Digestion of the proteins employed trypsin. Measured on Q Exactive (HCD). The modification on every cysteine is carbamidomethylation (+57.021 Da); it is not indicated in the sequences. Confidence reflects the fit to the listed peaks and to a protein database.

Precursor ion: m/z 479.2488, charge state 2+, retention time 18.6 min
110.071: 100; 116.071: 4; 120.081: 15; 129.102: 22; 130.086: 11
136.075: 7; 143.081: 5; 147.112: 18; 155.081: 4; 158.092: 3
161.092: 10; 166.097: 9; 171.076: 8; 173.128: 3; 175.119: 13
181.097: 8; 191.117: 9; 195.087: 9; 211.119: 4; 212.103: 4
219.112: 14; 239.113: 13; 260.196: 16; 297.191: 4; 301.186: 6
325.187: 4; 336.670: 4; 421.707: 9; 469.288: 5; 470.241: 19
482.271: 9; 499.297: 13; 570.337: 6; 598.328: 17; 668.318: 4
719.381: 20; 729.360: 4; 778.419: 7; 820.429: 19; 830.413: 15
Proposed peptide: HTGYPGGIR
Confidence in the match: 98%
Formula: C42H64N14O12
Theoretical neutral mass: 956.4828 Da
Error: +0.2 ppm
Cleavages seen: 4 of 8
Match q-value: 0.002
Residues the ladder does not order: G3-Y4, P5-I8
Assigned peaks:
mz,ion
110.07,imm(H)
136.08,imm(Y)
155.08,internal PG
158.09,y1-NH3
175.12,y1
211.12,a2
212.10,internal PGG
239.11,b2
325.19,internal PGGI
470.24,parent-H2O++
482.27,y5-NH3
499.30,y5
719.38,y7
820.43,y8